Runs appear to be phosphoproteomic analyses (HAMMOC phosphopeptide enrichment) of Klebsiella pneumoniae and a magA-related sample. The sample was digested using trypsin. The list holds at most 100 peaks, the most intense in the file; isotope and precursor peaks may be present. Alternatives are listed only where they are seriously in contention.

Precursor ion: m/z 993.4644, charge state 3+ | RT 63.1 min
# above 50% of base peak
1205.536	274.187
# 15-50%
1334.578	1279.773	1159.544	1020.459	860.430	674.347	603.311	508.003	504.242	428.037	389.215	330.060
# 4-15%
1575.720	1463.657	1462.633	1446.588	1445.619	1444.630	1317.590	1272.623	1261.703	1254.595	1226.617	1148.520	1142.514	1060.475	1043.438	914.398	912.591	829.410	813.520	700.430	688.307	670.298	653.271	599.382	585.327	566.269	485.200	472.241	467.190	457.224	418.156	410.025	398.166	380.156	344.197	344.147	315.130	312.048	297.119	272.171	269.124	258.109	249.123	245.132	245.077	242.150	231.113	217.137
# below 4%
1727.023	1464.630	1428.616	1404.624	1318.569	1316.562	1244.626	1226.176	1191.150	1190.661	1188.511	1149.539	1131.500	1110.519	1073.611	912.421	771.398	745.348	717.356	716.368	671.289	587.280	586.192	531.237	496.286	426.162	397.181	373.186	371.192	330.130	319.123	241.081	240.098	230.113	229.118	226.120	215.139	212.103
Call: QGTQSWKDEVLMIQEGQC(+57.02)WAVDDVR
Est. probability: 98%
Modifications: carbamidomethylation on C18; Theoretical neutral mass: 2977.3698 Da; Cleavages seen: 16 of 24; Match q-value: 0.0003; Stretches of unproven order: Q1-W6, K7-E9, V24-R25
Marked peaks: {"212.10": "TQ-H2O internal", "217.14": "LM-CO internal", "229.12": "EV internal", "230.11": "TQ internal", "240.10": "QE-H2O internal", "242.15": "IQ internal", "245.08": "DE internal", "245.13": "LM internal", "258.11": "QE internal", "269.12": "b3-H2O", "274.19": "y2", "297.12": "QEG-H2O internal", "315.13": "QEG internal", "330.13": "VDD internal", "344.15": "DEV internal", "371.19": "IQE internal", "389.22": "y3", "397.18": "b4-H2O", "398.17": "b4-NH3", "418.16": "C(+57.02)WA internal", "472.24": "KDEV internal", "485.20": "b5-NH3", "504.24": "y4", "603.31": "y5", "670.30": "b6-H2O", "674.35": "y6", "688.31": "b6", "860.43": "y7", "914.40": "b8-NH3", "1020.46": "y8", "1043.44": "b9-NH3", "1060.48": "b9", "1131.50": "y9-NH3", "1142.51": "b10-NH3", "1148.52": "y9", "1159.54": "b10", "1188.51": "y10-NH3", "1205.54": "y10", "1244.63": "a11", "1272.62": "b11", "1316.56": "y11-H2O", "1334.58": "y11", "1444.63": "y12-H2O", "1445.62": "y12-NH3", "1462.63": "y12", "1575.72": "y13"}